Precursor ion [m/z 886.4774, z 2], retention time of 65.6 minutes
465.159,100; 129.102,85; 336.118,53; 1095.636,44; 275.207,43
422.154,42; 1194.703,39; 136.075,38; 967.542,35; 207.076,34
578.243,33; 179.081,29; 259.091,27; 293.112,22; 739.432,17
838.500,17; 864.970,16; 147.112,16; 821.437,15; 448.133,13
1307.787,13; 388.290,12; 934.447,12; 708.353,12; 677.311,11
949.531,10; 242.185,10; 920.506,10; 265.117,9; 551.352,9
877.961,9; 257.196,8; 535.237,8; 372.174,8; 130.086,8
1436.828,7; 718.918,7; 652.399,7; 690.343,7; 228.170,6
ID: [Carbamyl]-YEEIVKEVSTYIKK
Reliability: 0.99
Mods: carbamylation on the N-terminus
Intensity explained: 84%
Bonds covered: 13 of 13
Order not fixed by the main ion series: none
Marked peaks:
- 129.102: y1-H2O
- 130.086: y1-NH3
- 136.075: Imm-Y
- 147.112: y1
- 179.081: a1
- 207.076: b1
- 228.170: internal VK
- 242.185: internal IK
- 257.196: y2-H2O
- 259.091: internal EE
- 265.117: internal TY
- 275.207: y2
- 336.118: b2
- 372.174: internal EEI
- 388.290: y3
- 465.159: b3
- 551.352: y4
- 578.243: b4
- 652.399: y5
- 677.311: b5
- 718.918: y12^2+
- 739.432: y6
- 838.500: y7
- 877.961: precursor-NH3^2+
- 934.447: b7
- 949.531: y8-H2O
- 967.542: y8
- 1095.636: y9
- 1194.703: y10
- 1307.787: y11
- 1436.828: y12

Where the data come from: The sample originates from Homo sapiens. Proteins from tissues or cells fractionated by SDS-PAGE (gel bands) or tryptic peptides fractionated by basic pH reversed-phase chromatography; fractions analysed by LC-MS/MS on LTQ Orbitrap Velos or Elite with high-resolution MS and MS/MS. Sample conditions: clinical group: histologically normal; time: fetal; material: testis; extract: basic reversed-phase peptide fractionation; method: basic reversed-phase fractionation, LTQ Orbitrap Elite; fraction: 17. Cleaved with trypsin. Ions fragmented via HCD.